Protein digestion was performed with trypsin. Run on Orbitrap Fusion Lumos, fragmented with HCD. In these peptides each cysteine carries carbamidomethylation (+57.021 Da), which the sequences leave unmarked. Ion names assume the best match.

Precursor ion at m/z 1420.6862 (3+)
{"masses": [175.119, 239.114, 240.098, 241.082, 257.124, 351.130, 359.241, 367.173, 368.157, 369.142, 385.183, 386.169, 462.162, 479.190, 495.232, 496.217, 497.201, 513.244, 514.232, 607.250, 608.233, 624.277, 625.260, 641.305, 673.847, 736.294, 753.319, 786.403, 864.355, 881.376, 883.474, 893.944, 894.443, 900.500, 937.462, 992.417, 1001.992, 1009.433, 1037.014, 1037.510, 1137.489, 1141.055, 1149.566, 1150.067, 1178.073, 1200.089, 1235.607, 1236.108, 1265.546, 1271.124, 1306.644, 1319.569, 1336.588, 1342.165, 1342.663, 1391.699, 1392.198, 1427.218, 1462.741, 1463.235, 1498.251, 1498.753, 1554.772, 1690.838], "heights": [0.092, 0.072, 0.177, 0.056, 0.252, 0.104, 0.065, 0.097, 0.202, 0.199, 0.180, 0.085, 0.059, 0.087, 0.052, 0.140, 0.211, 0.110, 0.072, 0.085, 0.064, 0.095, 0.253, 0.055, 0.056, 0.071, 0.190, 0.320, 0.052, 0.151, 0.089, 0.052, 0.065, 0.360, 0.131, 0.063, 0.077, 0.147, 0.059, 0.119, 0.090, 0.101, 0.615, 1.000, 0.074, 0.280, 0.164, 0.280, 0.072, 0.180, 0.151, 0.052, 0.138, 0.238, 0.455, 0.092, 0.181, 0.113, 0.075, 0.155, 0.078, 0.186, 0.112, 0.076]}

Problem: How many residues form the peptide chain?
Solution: Length: 39 residues.

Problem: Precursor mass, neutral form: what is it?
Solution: Neutral mass = 3 × (m/z − 1.00728) = 4259.037 Da.

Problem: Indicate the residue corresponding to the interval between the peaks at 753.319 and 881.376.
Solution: The step is 128.057; glutamine (Q) has residue mass 128.059 and matches it.

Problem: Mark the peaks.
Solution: 175.119 (y1+ +R), 359.241 (y3+ +LA), 900.500 (y7+), 673.847 (y11++), 786.403 (y13++ +PQ), 893.944 (y15++ +SQ), 937.462 (y16++ +S), 1037.014 (y18++ +AQ), 1149.566 (y20++ +PQ), 1200.089 (y21++ +T), 1235.607 (y22++ +A), 1271.124 (y23++ +A), 1306.644 (y24++ +A), 1342.165 (y25++ +A), 1391.699 (y26++ +V), 1427.218 (y27++ +A), 1462.741 (y28++ +A), 1498.251 (y29++ +A), 241.082 (b2+ +[-17.0265]-QE), 369.142 (b3+ +Q), 497.201 (b4+ +Q), 625.260 (b5+ +Q), 753.319 (b6+ +Q), 881.376 (b7+ +Q), 1009.433 (b8+ +Q), 1137.489 (b9+ +Q), 1265.546 (b10+ +Q), 1336.588 (b11+ +A), 883.474 (y7-NH3+), 1554.772 (y13-NH3+), 1141.055 (y20-NH3++), 351.130 (b3-H2O+), 479.190 (b4-H2O+), 607.250 (b5-H2O+), 608.233 (b5-NH3+), 736.294 (b6-NH3+), 864.355 (b7-NH3+), 992.417 (b8-NH3+), 1319.569 (b11-NH3+), 257.124 (internal QQ), 368.157 (internal EQQ-H2O), 385.183 (internal QQQ), 386.169 (internal EQQ), 513.244 (internal QQQQ), 894.443 (y15++ M+1), 1037.510 (y18++ M+1), 1150.067 (y20++ M+1), 1236.108 (y22++ M+1), 1342.663 (y25++ M+1), 1392.198 (y26++ M+1), 1463.235 (y28++ M+1), 1498.753 (y29++ M+1)

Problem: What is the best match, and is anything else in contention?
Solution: [-17.0265]-QEQQQQQQQQAAAVAAAATPQAQSSQPQSMLDQQRELAR 99%

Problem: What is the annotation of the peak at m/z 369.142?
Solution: The peak at m/z 369.142 comes from b3+, that is, the first 3 residues (QEQ), charge 1+.

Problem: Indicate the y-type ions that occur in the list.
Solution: y1, y3, y7, y11, y13, y15, y16, y18, y20, y21, y22, y23, y24, y25, y26, y27, y28 and y29.

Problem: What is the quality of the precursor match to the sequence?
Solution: The mass error is -0.1 ppm, as the calculated m/z is 1420.6864.

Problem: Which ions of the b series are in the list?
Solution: b2, b3, b4, b5, b6, b7, b8, b9, b10 and b11.